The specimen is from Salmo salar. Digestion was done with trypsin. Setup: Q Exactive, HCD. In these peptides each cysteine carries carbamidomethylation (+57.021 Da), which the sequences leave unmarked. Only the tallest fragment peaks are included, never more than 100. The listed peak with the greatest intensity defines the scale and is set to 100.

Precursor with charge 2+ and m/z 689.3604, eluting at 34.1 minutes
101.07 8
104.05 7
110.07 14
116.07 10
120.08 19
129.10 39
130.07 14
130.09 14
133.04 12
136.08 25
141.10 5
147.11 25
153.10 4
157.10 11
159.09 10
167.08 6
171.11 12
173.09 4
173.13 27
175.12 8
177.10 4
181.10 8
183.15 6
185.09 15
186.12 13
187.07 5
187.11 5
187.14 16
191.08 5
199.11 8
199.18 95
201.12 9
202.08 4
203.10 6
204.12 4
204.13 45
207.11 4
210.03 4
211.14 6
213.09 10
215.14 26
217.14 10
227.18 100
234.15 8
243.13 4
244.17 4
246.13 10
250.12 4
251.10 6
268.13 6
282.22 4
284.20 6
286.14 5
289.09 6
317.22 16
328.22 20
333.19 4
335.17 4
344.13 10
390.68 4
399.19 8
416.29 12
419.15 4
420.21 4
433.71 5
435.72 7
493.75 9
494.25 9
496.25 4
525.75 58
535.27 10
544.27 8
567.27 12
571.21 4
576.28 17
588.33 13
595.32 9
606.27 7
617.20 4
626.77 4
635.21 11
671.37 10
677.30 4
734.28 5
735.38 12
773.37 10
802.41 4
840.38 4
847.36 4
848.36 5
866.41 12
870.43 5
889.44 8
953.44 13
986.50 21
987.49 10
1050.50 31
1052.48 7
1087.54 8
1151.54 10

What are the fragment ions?
m/z 227.18: b(2)
m/z 199.18: a(2)
m/z 525.75: y(10)++
m/z 204.13: y(2)
m/z 129.10: y(1)-H2O
m/z 1050.50: y(10)
m/z 215.14: int LT
m/z 147.11: y(1)
m/z 986.50: y(10)-CH4SO
m/z 328.22: b(3)
m/z 576.28: y(11)++
m/z 317.22: y(3)
m/z 187.14: int LT-CO
m/z 185.09: int PS
m/z 130.09: y(1)-NH3
m/z 588.33: y(6)
m/z 186.12: y(2)-H2O
m/z 953.44: y(9)
m/z 416.29: y(4)
m/z 866.41: y(8)
m/z 567.27: y(11)-H2O++
m/z 171.11: int LG
m/z 635.21: int PSMM[+15.9949]GD
m/z 157.10: int PS-CO
m/z 1151.54: y(11)
m/z 494.25: y(10)-CH4SO++ isotope
m/z 493.75: y(10)-CH4SO++
m/z 181.10: int TP-H2O
m/z 889.44: y(9)-CH4SO
m/z 199.11: int TP
m/z 544.27: y(11)-CH4SO++
m/z 104.05: M immonium
m/z 268.13: int TPS-H2O
m/z 167.08: int PS-H2O
m/z 433.71: y(8)++
m/z 187.11: y(2)-NH3
m/z 286.14: int TPS
m/z 802.41: y(8)-CH4SO

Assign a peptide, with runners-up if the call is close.
ILTPSMM[+15.9949]GDVLGK
Match probability: 90%
Other contenders: ILTPSM[+15.9949]MGDVLGK (5%)

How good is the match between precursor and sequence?
m/z (calc) = 689.3595; error = +1.4 ppm.